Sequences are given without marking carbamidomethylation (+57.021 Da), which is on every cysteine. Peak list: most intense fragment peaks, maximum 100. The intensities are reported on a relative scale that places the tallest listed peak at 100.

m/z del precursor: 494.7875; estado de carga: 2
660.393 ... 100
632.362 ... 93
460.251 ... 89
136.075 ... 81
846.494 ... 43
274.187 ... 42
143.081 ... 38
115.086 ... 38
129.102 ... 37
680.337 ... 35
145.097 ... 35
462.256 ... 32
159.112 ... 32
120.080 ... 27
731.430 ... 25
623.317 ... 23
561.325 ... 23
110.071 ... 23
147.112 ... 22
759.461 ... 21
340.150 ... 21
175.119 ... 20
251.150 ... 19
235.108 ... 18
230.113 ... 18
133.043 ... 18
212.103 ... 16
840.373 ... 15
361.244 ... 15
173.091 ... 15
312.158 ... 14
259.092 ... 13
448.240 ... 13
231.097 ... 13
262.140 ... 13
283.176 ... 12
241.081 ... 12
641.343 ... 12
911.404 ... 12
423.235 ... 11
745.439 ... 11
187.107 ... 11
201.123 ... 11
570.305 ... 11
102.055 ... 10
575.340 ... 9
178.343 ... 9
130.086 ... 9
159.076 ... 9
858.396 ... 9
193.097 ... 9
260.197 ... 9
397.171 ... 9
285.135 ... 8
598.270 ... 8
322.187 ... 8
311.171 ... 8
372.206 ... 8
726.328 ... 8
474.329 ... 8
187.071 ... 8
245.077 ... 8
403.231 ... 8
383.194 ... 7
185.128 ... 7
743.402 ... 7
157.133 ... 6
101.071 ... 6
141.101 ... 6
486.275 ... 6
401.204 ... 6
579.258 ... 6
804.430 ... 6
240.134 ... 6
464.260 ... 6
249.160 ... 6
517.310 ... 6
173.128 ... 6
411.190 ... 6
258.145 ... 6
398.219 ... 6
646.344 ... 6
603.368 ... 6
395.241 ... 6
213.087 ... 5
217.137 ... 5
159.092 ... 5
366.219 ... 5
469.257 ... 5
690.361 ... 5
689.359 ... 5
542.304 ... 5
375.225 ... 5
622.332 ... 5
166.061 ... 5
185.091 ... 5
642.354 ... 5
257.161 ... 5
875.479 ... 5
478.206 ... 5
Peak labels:
147.11 → y1
260.20 → y2
361.24 → y3
474.33 → y4
603.37 → y5
660.39 → y6
759.46 → y7
846.49 → y8
143.08 → b2
230.11 → b3
129.10 → y1-H2O
130.09 → y1-NH3
322.19 → y6-NH3^2+
212.10 → b3-H2O
311.17 → b4-H2O
115.09 → a2
486.28 → parent-NH3^2+
240.13 → int(ASV-H2O)
258.15 → int(ASV)
401.20 → int(GEIT)
102.06 → E immonium
Top hit: AASVGEITLK
P(correct): 99%
Other possibilities: none close
PTMs: none
Formula: C43H77N11O15
Intensity explained: 27%
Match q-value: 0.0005

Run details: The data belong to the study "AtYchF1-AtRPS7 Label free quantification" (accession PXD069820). Source species: Arabidopsis thaliana. The digesting enzyme was trypsin. The mass spectrometer used was Orbitrap Fusion Lumos, with HCD as the fragmentation method.